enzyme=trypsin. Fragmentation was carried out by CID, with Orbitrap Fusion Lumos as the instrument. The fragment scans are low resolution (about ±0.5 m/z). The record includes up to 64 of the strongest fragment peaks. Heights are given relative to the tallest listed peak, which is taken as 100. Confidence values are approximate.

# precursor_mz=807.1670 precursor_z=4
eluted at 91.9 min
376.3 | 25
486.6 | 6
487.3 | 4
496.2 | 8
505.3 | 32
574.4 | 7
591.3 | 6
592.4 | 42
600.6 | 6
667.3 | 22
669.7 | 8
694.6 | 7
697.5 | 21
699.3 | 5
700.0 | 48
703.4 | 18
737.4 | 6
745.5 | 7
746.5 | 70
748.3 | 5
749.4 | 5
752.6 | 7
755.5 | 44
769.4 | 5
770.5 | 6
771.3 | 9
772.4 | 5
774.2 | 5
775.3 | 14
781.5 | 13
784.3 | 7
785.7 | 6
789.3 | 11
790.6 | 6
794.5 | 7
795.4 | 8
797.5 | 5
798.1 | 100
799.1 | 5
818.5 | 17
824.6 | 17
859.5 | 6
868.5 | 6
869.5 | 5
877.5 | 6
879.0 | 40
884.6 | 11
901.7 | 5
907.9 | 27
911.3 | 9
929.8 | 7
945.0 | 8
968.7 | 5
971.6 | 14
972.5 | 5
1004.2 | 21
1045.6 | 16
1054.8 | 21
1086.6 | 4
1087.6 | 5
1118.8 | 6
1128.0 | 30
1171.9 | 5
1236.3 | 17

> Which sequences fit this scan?
[+229.1629]-QK[+229.1629]PEEEAGAPVPEDATFSEYSEK[+229.1629]
Estimated confidence: 99%
Other contenders: -

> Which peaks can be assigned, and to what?
y1 (376.3); y2-H2O (487.3); y2 (505.3); y3-H2O (574.4); y3 (592.4); b6²⁺ (600.6); b2-H2O (697.5); b9²⁺ (700.0); y10²⁺ (703.4); y4-H2O (737.4); y4 (755.5); b3-H2O (794.5); b11²⁺ (798.1); y5 (884.6); b13²⁺ (911.3); b14²⁺ (968.7); y6 (971.6); y6 M+1 (972.5); b15²⁺ (1004.2); b16-H2O²⁺ (1045.6); b16²⁺ (1054.8); b17²⁺ (1128.0); b19²⁺ (1236.3)

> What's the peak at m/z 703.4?
Assignment for m/z 703.4: y10²⁺, i.e. the last 10 residues (DATFSEYSEK), charge 2+.

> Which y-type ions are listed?
y1, y2, y3, y4, y5, y6 and y10.

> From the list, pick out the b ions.
b6, b9, b11, b13, b14, b15, b16, b17 and b19.